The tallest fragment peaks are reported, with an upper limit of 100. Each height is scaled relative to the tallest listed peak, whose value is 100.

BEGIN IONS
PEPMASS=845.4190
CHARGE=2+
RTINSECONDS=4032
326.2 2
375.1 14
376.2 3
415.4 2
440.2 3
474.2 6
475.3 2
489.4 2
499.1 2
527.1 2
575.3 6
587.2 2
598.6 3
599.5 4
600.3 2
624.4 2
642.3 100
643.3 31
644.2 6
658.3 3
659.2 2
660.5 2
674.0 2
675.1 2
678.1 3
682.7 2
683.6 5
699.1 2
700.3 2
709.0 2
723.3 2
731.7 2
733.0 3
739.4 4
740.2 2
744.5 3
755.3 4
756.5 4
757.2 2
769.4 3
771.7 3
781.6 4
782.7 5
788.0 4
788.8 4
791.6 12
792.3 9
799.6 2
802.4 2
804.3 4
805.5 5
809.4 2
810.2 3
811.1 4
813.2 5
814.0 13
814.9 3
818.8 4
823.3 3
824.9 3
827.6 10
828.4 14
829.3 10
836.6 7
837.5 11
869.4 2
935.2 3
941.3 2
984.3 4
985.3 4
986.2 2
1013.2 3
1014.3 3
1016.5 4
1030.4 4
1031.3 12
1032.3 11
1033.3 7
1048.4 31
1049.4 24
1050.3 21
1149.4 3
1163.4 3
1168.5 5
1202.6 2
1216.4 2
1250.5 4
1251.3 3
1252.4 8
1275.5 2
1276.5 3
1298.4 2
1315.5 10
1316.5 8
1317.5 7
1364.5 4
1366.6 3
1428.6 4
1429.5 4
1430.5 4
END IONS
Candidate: DPLNSM(ox)M(ox)NIPAVLSR
P(correct): 0.99
Runners-up: none close
PTMs: oxidation on M6 and oxidation on M7
Formula: C70H120N20O24S2
Theoretical neutral mass: 1688.8226 Da
Precursor mass error: +0.5 ppm
Intensity explained: 48%
Cleavages seen: 10 of 14
Taxon: Escherichia coli
Fragment matches: 326.2 = b3; 375.1 = y3; 376.2 = y3+i; 440.2 = b4; 474.2 = y4; 475.3 = y4+i; 527.1 = b5; 642.3 = y6; 643.3 = y6+i; 755.3 = y7; 804.3 = b7-NH3; 869.4 = y8; 935.2 = b8; 1016.5 = y9; 1030.4 = b9-H2O; 1031.3 = b9-NH3; 1048.4 = b9; 1049.4 = b9+i; 1163.4 = y10; 1216.4 = b11; 1250.5 = y11; 1251.3 = y11+i; 1298.4 = b12-NH3; 1315.5 = b12; 1316.5 = b12+i; 1364.5 = y12; 1428.6 = b13; 1429.5 = b13+i

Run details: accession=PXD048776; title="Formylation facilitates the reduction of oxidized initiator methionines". The biological material was derived from Escherichia coli. Conditions of this sample: method: C18 nanoLC, Orbitrap Fusion Lumos, positive mode, DDA CID. Enzyme: trypsin. Fragmentation was carried out by CID. Low-resolution MS/MS; allow 0.5 m/z on fragment masses.